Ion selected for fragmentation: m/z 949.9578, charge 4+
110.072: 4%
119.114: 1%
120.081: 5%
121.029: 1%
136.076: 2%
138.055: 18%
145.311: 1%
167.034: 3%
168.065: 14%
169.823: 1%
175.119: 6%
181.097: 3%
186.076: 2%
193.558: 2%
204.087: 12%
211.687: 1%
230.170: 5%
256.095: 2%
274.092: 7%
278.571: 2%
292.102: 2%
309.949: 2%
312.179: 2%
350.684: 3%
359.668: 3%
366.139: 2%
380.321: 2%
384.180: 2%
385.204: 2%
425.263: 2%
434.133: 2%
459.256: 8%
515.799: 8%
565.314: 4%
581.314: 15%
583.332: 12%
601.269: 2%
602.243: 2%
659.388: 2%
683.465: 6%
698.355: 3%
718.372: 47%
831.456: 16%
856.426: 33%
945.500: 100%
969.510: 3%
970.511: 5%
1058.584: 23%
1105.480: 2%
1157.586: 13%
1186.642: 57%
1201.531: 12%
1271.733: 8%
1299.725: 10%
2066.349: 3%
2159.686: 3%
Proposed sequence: [TMT6plex]-TYSHLNIAGLVGSIDNDFC[Carbamidomethyl]GTDM[Oxidation]TIGTDSALHR (90%)
Formula: C158[13C]4H255N44[15N]O56S2
Precursor mass error: -0.4 ppm
Matched intensity: 71%
Source protein: ATP-dependent 6-phosphofructokinase, liver type (PFKL, P17858)
Protein positions: 152-184
Protein's organism: Homo sapiens
Precursor neutral mass: 3795.802 Da
Identified fragments:
- b6, 945.500
- b9, 1186.642
- b4, 718.372
- y8, 856.426
- b7, 1058.584
- b5, 831.456
- b3, 581.314
- y5, 583.332
- b10, 1299.725
- a10, 1271.733
- y1, 175.119
- whole tag, 230.170
- immonium F, 120.081
- immonium H, 110.072
- b8^2+, 565.314
- y6, 698.355
- b4-H2O^2+, 350.684
- y9, 969.510
- y3, 425.263
- immonium Y, 136.076
- y2, 312.179
- int. C[Carbamidomethyl]GTD, 434.133

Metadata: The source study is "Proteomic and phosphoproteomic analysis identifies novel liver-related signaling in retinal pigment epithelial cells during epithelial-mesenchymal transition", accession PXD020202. The sample comes from Homo sapiens. Proteins were subjected to digestion with trypsin. The instrument was Q Exactive. Charge deconvolution was applied to those fragments whose charge was readable.